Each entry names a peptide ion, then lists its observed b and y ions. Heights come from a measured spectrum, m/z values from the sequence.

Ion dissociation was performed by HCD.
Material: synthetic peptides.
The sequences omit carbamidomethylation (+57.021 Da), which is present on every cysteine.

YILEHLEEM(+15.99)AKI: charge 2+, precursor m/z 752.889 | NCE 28
260.1969 (41) (y2); 277.1547 (100) (b2)
331.2340 (17) (y3); 390.2387 (22) (b3)
478.2694 (14) (y4); 493.7524 (26) (y8 2+)
519.2813 (9) (b4); 558.2737 (16) (y9 2+)
607.3120 (17) (y5); 614.8157 (70) (y10 2+)
656.3402 (38) (b5); 671.3578 (16) (y11 2+)
687.3421 (13) (b11 2+); 736.3546 (23) (y6)
769.4243 (28) (b6); 849.4387 (46) (y7)
898.4669 (24) (b7); 986.4976 (49) (y8)
1027.5095 (22) (b8); 1115.5402 (41) (y9)
1174.5449 (34) (b9); 1228.6241 (54) (y10)
1245.5820 (69) (b10)

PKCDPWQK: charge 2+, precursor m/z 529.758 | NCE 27
147.1128 (15) (y1); 226.1550 (36) (b2)
275.1714 (9) (y2); 386.1856 (8) (b3)
392.6760 (1) (b6 2+); 456.7053 (12) (b7 2+)
461.2507 (4) (y3); 481.2317 (32) (y7 2+)
501.2126 (75) (b4); 558.3035 (100) (y4)
673.3304 (9) (y5); 784.3447 (10) (b6)
833.3610 (68) (y6); 912.4033 (14) (b7)
961.4560 (14) (y7)

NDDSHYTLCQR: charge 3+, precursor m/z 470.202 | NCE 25
175.1190 (7) (y1); 230.0771 (10) (b2)
232.1077 (12) (y3 2+); 288.6497 (6) (y4 2+)
303.1775 (22) (y2); 420.7053 (1) (y6 2+)
463.2082 (100) (y3); 489.2347 (14) (y7 2+)
532.7507 (26) (y8 2+); 569.1950 (2) (b5)
576.2922 (36) (y4); 590.2642 (51) (y9 2+)
647.7776 (64) (y10 2+); 677.3399 (22) (y5)
833.3060 (2) (b7); 840.4033 (16) (y6)

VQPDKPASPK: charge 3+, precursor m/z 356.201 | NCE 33
147.1128 (20) (y1); 228.1343 (24) (b2)
244.1656 (82) (y2); 250.1474 (6) (y5 2+)
314.1949 (4) (y6 2+); 331.1976 (36) (y3)
333.1845 (1) (b6 2+); 371.7083 (2) (y7 2+)
402.2347 (13) (y4); 412.2191 (7) (b8 2+)
420.2347 (22) (y8 2+); 499.2875 (100) (y5)
627.3824 (33) (y6); 742.4094 (43) (y7)

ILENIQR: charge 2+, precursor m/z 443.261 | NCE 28
175.1190 (5) (y1); 227.1754 (14) (b2)
303.1775 (5) (y2); 386.7192 (3) (y6 2+)
416.2616 (4) (y3); 470.2609 (1) (b4)
530.3045 (22) (y4); 659.3471 (100) (y5)
772.4312 (46) (y6)